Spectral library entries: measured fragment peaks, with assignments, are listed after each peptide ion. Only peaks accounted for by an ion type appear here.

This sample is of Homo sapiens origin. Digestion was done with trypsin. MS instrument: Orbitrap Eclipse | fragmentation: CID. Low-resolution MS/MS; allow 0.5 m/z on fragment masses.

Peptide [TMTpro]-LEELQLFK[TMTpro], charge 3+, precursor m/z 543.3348
356.28 9 y3^2
395.23 29 b4^2
420.33 7 y4^2
451.35 71 y1
452.49 6 y1 M+1
459.21 45 b5^2
515.78 97 b6^2
580.58 11 b7-H2O^2
589.37 27 b7^2
598.41 100 y2
599.34 2 y2 M+1
676.40 14 b3
693.39 3 y3-H2O
711.44 22 y3
712.25 3 y3 M+1
789.49 5 b4
790.55 2 b4 M+1
899.62 2 b5-H2O
917.56 20 b5
918.44 4 b5 M+1
1030.64 8 b6
Probability: 95%
Not ruled out: [TMTpro]-LEELQIFK[TMTpro] (5%)